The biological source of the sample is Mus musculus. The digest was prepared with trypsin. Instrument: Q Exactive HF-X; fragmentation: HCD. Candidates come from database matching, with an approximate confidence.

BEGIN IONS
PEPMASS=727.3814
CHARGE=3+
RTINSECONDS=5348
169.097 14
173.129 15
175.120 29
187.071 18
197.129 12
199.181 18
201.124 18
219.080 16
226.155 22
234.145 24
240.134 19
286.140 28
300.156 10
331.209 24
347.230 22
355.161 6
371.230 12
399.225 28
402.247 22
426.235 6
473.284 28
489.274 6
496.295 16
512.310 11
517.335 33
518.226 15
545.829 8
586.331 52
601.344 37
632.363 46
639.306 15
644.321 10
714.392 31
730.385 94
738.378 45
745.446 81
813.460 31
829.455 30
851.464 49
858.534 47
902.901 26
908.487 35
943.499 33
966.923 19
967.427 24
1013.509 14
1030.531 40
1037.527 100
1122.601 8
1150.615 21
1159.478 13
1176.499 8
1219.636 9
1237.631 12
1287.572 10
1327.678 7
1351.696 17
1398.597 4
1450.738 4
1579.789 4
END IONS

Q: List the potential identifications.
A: (-17.03)-QLREEVLGELSNVEQAAGVR
How sure: secure

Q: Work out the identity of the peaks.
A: 175.120 -> y(1), 331.209 -> y(3), 402.247 -> y(4), 473.284 -> y(5), 601.344 -> y(6), 730.385 -> y(7), 829.455 -> y(8), 943.499 -> y(9), 1030.531 -> y(10), 639.306 -> b(5), 738.378 -> b(6), 851.464 -> b(7), 426.235 -> b(7)++, 908.487 -> b(8), 1037.527 -> b(9), 1150.615 -> b(10), 1351.696 -> b(12), 1579.789 -> b(14), 1013.509 -> y(10)-NH3, 1219.636 -> b(11)-H2O, 197.129 -> a(2), 173.129 -> internal LS-CO, 187.071 -> internal GE, 201.124 -> internal LS, 300.156 -> internal LGE, 399.225 -> internal EVLG

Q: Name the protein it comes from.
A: Twinkle mtDNA helicase (Twnk, Q8CIW5), residues 373 to 392.